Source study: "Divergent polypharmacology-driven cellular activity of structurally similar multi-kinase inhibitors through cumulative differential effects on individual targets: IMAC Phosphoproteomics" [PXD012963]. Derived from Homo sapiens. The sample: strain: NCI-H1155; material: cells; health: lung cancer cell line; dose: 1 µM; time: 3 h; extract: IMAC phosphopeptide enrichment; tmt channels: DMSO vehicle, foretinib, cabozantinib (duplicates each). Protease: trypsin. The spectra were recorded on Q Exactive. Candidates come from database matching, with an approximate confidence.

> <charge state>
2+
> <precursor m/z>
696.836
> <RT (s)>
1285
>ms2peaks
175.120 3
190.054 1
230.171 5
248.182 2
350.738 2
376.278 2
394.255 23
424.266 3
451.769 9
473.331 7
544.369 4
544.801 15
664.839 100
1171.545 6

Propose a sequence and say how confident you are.
[Acetyl]-M[Oxidation]DADDSRAPK[TMT6plex]
Match probability: 99%

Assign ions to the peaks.
m/z 190.054: b1+
m/z 230.171: whole tag
m/z 376.278: y1+
m/z 394.255: y5++
m/z 451.769: y6++
m/z 473.331: y2+
m/z 544.369: y3+
m/z 544.801: y8++
m/z 664.839: precursor-CH4SO++